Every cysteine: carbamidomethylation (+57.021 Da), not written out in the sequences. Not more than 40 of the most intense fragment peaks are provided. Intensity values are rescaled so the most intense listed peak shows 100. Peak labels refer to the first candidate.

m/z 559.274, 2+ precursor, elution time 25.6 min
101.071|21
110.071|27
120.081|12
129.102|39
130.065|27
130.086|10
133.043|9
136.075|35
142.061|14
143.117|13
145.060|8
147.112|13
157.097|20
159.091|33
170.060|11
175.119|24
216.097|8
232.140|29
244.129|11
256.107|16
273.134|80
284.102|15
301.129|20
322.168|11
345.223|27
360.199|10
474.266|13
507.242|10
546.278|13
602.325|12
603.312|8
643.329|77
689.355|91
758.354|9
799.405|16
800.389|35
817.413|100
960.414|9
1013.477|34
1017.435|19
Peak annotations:
* 175.119 = y1
* 232.140 = y2
* 345.223 = y3
* 474.266 = y4
* 602.325 = y5
* 689.355 = y6
* 817.413 = y7
* 301.129 = b2
* 799.405 = y7-H2O
* 800.389 = y7-NH3
* 284.102 = b2-NH3
* 273.134 = a2
* 216.097 = int. QS
* 101.071 = imm(Q)
* 159.091 = imm(W)
Shortlist:
  NWQSQELGR (prob. 0.99)
Mods: none | Theoretical neutral mass: 1116.5312 Da | Share of listed intensity explained: 53% | From protein: Neural cell adhesion molecule 2-like isoform X1 (LOC116303033, A0A6P8IN98) | Location: 149-157 | Neutral mass: 1116.533 Da | Order not shown by the fragments: N1-W2

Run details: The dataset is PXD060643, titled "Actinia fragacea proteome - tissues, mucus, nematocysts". Species sampled: Actinia fragacea. Sample conditions: extract: SDT buffer protein extract, trypsin digest. The proteins were cleaved with trypsin. Instrument of acquisition: Q Exactive HF.